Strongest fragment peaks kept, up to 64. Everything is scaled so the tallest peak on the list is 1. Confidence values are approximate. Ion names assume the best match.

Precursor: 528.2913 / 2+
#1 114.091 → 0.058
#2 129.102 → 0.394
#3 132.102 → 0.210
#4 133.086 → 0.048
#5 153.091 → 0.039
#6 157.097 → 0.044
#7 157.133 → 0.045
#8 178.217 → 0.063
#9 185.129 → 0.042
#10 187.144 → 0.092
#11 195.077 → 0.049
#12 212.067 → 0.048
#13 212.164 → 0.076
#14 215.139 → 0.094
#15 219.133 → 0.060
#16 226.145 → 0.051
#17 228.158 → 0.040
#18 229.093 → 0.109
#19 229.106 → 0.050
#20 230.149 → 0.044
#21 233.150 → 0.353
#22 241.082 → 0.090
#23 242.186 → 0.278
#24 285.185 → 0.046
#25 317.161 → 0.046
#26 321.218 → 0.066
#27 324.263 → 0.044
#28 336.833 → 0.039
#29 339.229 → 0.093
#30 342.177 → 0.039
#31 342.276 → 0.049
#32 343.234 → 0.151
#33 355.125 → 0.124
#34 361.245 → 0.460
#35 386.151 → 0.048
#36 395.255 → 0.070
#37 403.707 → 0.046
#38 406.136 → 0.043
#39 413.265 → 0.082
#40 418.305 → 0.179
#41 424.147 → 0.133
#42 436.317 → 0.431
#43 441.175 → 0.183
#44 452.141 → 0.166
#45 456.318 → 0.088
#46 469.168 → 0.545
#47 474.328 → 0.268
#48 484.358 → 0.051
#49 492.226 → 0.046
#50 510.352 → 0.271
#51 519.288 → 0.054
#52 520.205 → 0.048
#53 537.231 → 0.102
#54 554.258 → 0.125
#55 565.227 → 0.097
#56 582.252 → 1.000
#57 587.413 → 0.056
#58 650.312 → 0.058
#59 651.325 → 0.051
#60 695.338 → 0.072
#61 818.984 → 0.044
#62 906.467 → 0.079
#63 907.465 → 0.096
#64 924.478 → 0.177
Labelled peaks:
ion	m/z
y1-H2O	114.091
y1	132.102
y2-H2O	215.139
int. NN	229.093
int. KT	230.149
y2	233.150
b2	241.082
int. LK	242.186
int. NNL	342.177
y3-H2O	343.234
b3	355.125
y3	361.245
b7-NH3++	403.707
a4	441.175
b4-NH3	452.141
y4-H2O	456.318
b4	469.168
y4	474.328
precursor-H2O++	519.288
a5	554.258
b5-NH3	565.227
b5	582.252
y5	587.413
b6	695.338
b8-H2O	906.467
b8	924.478
Proposed sequence: (pyro)-QENNLLKTL (0.99)
Chemical formula: C46H78N12O16
Theoretical neutral mass: 1054.5659 Da
Share of listed intensity explained: 60%
Bond coverage: 7 of 8
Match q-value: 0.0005
Source protein: TSC22 domain family protein 1 (TSC22D1, Q15714)
Residues: 1022-1030
Taxon: Homo sapiens
Neutral mass: 1054.568 Da
Order not fixed by the main ion series: Q1-E2

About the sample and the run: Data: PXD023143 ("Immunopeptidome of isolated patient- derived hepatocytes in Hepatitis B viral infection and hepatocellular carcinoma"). Sample source (organism): Homo sapiens. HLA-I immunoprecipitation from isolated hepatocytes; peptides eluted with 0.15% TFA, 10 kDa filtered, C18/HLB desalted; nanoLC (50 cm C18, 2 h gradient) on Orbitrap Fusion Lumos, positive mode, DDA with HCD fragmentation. The peptides were not produced by a protease digestion step. Instrument used: Orbitrap Fusion Lumos. Fragmentation used: HCD.